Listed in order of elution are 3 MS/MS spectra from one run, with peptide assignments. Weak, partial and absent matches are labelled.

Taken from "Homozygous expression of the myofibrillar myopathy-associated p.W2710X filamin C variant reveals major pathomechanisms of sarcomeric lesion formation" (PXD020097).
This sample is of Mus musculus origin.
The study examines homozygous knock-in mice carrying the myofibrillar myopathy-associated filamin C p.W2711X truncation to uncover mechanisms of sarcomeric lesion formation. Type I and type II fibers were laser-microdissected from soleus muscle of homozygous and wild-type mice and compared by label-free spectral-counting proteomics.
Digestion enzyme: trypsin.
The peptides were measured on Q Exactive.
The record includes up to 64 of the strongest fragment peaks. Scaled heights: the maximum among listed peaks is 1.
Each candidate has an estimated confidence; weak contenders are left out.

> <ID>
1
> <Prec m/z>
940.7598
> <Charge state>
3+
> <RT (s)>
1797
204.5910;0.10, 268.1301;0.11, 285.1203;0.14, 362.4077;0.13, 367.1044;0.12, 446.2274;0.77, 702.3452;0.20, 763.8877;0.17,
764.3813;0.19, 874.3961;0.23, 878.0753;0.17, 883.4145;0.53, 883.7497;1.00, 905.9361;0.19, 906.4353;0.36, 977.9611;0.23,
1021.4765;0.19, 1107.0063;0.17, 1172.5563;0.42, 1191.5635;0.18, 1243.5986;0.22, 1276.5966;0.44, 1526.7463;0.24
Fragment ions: 446.2274 = y4, 702.3452 = y7, 874.3961 = y9, 1172.5563 = y12, 1243.5986 = y13, 1526.7463 = y16, 763.8877 = y16^2, 905.9361 = y19^2, 977.9611 = y21^2, 1021.4765 = y22^2, 1107.0063 = y24^2, 883.4145 = y29^3, 268.1301 = internal GPP[Oxidation], 285.1203 = internal P[Oxidation]GN, 883.7497 = y29^3 iso1, 906.4353 = y19^2 iso1
Likeliest peptide: DGPP[Oxidation]GPAGNSGSP[Oxidation]GNP[Oxidation]GIAGP[Oxidation]KGDAGQP[Oxidation]GEK
Confidence: 35%

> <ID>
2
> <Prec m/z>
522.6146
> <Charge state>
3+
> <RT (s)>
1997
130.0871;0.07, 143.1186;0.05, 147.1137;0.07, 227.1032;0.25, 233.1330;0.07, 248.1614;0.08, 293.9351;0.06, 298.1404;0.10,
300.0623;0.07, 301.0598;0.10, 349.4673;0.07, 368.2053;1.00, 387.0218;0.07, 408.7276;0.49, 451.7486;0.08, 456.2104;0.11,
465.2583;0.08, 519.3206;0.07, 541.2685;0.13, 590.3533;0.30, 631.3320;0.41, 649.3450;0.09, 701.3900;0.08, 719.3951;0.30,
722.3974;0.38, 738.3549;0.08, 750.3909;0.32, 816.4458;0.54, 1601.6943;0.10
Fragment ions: 147.1137 = y1, 248.1614 = y2, 519.3206 = y5, 590.3533 = y6, 719.3951 = y7, 816.4458 = y8, 408.7276 = y8^2, 368.2053 = b3, 465.2583 = b4, 233.1330 = b4^2, 649.3450 = b6, 750.3909 = b7, 130.0871 = y1-NH3, 701.3900 = y7-H2O, 631.3320 = b6-H2O, 722.3974 = a7, 227.1032 = internal PE, 298.1404 = internal PEA, 456.2104 = internal PEASA
Likeliest peptide: [Carbamidomethyl]-RPGPPSTPEASAITK
Confidence: 75%

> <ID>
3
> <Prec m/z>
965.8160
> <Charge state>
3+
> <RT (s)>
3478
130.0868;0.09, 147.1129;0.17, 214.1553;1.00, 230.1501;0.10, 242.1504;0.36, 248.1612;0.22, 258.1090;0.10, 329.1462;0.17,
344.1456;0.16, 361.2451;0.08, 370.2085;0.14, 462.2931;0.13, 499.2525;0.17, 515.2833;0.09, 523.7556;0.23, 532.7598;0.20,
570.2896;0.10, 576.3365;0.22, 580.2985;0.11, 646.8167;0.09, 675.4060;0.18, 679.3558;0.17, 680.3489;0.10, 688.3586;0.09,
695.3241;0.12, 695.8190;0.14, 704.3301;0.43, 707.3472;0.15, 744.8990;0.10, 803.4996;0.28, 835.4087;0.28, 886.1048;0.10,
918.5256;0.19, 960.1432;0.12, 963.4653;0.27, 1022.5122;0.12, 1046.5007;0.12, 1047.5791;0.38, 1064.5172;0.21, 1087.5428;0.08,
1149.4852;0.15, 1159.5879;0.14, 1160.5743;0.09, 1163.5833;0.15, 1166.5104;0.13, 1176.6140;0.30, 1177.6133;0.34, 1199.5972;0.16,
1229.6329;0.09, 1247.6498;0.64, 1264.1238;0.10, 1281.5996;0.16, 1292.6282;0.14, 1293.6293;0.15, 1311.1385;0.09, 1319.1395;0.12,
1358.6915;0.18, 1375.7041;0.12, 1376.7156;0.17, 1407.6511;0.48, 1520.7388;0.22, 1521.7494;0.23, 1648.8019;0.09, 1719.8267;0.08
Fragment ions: 147.1129 = y1, 248.1612 = y2, 361.2451 = y3, 462.2931 = y4, 576.3365 = y5, 675.4060 = y6, 803.4996 = y7, 918.5256 = y8, 1047.5791 = y9, 1176.6140 = y10, 1247.6498 = y11, 1375.7041 = y12, 688.3586 = y12^2, 744.8990 = y13^2, 1163.5833 = y20^2, 242.1504 = b2, 370.2085 = b3, 499.2525 = b4, 570.2896 = b5, 707.3472 = b6, 835.4087 = b7, 963.4653 = b8, 1064.5172 = b9, 532.7598 = b9^2, 1292.6282 = b11, 646.8167 = b11^2, 1407.6511 = b12, 704.3301 = b12^2, 1520.7388 = b13, 1648.8019 = b14, 1719.8267 = b15, 130.0868 = y1-NH3, 230.1501 = y2-H2O, 515.2833 = y9-H2O^2, 1229.6329 = y11-H2O, 1358.6915 = y12-NH3, 679.3558 = y12-H2O^2, 1022.5122 = y18-NH3^2, 1319.1395 = y23-NH3^2, 1046.5007 = b9-H2O, 523.7556 = b9-H2O^2, 1159.5879 = b10-H2O, 580.2985 = b10-H2O^2, 695.3241 = b12-H2O^2, 695.8190 = b12-NH3^2, 214.1553 = a2, 960.1432 = precursor-NH3^3, 258.1090 = internal QE, 329.1462 = internal QEA, 344.1456 = internal LDD, 1177.6133 = y10 iso1, 1293.6293 = b11 iso1, 1376.7156 = y12 iso1, 1521.7494 = b13 iso1
Likeliest peptide: [Carbamidomethyl]-ALQEAHQQTLDDLQAEEDKVNTLTK
Confidence: 65%